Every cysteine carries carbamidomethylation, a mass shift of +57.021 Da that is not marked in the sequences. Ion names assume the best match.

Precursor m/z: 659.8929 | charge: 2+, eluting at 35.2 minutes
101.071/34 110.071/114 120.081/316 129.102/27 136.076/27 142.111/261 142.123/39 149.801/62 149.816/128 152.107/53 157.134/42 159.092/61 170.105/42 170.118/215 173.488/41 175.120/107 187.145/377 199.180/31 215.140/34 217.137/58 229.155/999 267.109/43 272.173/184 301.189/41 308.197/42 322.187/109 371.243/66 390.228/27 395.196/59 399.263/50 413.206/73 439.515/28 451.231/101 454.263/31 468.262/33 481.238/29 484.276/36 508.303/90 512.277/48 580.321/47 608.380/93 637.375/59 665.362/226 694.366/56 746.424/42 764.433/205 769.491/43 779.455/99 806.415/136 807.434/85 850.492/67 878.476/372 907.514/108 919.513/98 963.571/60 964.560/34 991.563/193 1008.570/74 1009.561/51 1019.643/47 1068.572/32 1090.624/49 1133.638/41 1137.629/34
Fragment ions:
229.155 y2+
322.187 b3+
451.231 b4+
665.362 b5+
764.433 b6+
878.476 b7+
991.563 b8+
1090.624 b9+
746.424 b6-H2O+
157.134 a2+
963.571 a8+
481.238 HEK(hib) internal
110.071 imm H
Call: ALHEK(hib)VNIVPL 90%
Modified residues: hydroxyisobutyrylation on K5
Error: +4.3 ppm
Intensity explained: 39%
Bonds covered: 7 of 10
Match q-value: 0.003
Specificity: one end was not made by the enzyme
Stretches of unproven order: A1-H3, P10-L11

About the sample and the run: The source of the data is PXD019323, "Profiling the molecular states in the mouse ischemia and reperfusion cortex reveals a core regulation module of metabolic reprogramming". The analysed material came from Mus musculus. Peptides were produced with trypsin as the protease. MS instrument: Q Exactive Plus | fragmentation: HCD.